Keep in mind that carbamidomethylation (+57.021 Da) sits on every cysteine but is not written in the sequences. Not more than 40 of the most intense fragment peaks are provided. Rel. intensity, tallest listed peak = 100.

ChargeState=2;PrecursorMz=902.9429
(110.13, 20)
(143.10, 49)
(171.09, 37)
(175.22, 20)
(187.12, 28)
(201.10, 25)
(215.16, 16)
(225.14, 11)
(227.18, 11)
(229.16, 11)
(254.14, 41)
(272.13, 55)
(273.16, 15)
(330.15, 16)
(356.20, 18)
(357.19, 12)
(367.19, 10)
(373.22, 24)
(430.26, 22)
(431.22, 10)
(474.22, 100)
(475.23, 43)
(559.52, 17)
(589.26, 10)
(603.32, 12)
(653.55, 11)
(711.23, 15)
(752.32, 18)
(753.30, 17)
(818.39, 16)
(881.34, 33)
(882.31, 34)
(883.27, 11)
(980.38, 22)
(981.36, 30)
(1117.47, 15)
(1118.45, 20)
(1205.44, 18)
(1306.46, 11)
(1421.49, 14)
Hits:
#1 GITIN[Deamidated]TSHVEYDTPTR | 35%
Ion assignments: y4 at 474.22, b3 at 272.13, a2 at 143.10, y4 M+1 at 475.23, b3-H2O at 254.14, b2 at 171.09, y7 at 881.34, y3 at 373.22, y8 at 980.38, immonium H at 110.13, y1 at 175.22, y6 at 752.32, y3-NH3 at 356.20, y9++ at 559.52, y9 at 1117.47, y11++ at 653.55, b4-H2O at 367.19, y5 at 589.26

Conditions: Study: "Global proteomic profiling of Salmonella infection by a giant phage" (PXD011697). The biological source of the sample is Salmonella phage SPN3US. Protease used: trypsin. Spectra were acquired on Orbitrap Fusion Lumos. Low-resolution MS/MS; allow 0.5 m/z on fragment masses.